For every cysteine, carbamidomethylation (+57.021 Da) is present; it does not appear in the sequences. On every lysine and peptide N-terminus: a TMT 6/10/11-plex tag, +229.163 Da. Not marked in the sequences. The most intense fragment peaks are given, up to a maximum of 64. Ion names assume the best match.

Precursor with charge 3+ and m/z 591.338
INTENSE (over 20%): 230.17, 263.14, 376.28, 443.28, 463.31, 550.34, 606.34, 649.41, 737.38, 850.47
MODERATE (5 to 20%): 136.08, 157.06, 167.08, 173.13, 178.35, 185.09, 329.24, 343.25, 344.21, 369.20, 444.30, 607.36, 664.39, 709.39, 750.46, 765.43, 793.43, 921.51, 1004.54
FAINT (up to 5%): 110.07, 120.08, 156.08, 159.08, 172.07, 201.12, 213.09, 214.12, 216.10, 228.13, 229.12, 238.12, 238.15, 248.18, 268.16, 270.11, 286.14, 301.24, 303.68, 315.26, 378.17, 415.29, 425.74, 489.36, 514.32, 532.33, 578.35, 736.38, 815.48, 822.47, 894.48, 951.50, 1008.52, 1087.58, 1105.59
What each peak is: 376.28 y1 +K, 463.31 y2 +S, 550.34 y3 +S, 649.41 y4 +V, 750.46 y5 +T, 344.21 b1 +N, 443.28 b2 +V, 606.34 b3 +Y, 737.38 b4 +M, 850.47 b5 +L, 921.51 b6 +A, 532.33 y3-H2O, 1004.54 b7-H2O, 1105.59 b8-H2O, 415.29 a2, 578.35 a3, 709.39 a4, 822.47 a5, 173.13 internal-TV-CO, 201.12 internal-TV, 263.14 internal-VY, 136.08 imm. Y, 230.17 intact tag
Putative IDs:
1. NVYMLATTVSSK: 0.99
PTMs: only the fixed ones | Molecular formula: C73[13C]8H136N16[15N]2O23S | Calculated monoisotopic mass: 1770.9956 Da | Share of listed intensity explained: 72% | Cleavages seen: 11 of 11 | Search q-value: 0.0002 | Observed mass: 1770.992 Da | Stretches of unproven order: none

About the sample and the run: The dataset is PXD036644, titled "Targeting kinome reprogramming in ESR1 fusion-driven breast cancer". The study's record names Homo sapiens and Mus musculus. The study profiles proteome, phosphoproteome and enriched kinome of estrogen receptor-positive breast cancer patient-derived xenograft tumors, including ESR1 fusion-driven models, to find kinase reprogramming that could be targeted. Tumors were compared in multiplexed TMT experiments with deep fractionation and by targeted kinobead assays. Conditions of this sample: material: patient-derived xenograft tumor; clinical group: ER-positive breast cancer; fraction: 04. Digestion of the proteins employed trypsin. Acquisition details: instrument LTQ Orbitrap, fragmentation HCD.